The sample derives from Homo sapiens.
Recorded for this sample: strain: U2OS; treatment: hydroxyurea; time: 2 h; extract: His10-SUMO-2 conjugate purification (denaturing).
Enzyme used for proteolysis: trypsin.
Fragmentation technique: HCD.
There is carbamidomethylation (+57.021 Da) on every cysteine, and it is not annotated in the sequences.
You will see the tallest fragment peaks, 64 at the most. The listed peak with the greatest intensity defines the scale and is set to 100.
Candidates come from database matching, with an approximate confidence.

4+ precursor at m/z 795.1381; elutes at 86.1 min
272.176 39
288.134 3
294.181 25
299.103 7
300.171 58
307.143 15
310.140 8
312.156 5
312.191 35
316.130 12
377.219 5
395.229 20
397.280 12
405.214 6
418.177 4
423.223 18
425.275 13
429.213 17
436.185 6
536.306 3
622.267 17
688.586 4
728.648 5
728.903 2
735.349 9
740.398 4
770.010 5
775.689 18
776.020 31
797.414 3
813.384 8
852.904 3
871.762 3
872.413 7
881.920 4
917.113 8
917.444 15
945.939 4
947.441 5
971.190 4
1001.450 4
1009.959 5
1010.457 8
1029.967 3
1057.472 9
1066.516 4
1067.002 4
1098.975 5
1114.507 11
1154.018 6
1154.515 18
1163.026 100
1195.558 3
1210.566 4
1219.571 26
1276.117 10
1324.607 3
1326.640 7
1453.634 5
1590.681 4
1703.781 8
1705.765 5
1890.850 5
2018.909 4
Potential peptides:
1) IWEPTILPNGYMFSRIEEEHLWECK [near certain, 99%]
PTMs: only the fixed ones
Calculated monoisotopic mass: 3176.5100 Da
Precursor mass error: +4.2 ppm
Matched intensity: 75%
Protein match: Zinc finger MYM-type protein 4 (ZMYM4, Q5VZL5)
Location: 1345-1369
Identified fragments:
m/z 272.176: a2
m/z 288.134: internal-WE-CO
m/z 294.181: internal-PTI-H2O
m/z 300.171: b2
m/z 307.143: y2
m/z 312.191: internal-PTI
m/z 316.130: internal-WE
m/z 418.177: y3-H2O
m/z 425.275: internal-PTIL
m/z 429.213: b3
m/z 436.185: y3
m/z 622.267: y4
m/z 735.349: y5
m/z 740.398: b6
m/z 775.689: y18+++
m/z 776.020: y18+++ 13C
m/z 813.384: y19+++
m/z 872.413: y6
m/z 881.920: y13++
m/z 917.113: y22+++
m/z 917.444: y22+++ 13C
m/z 947.441: y14++
m/z 1001.450: y7
m/z 1057.472: y16++
m/z 1114.507: y17++
m/z 1154.018: y18-H2O++
m/z 1154.515: y18-NH3++
m/z 1163.026: y18++
m/z 1210.566: y19-H2O++
m/z 1219.571: y19++
m/z 1276.117: y20++
m/z 1326.640: y21++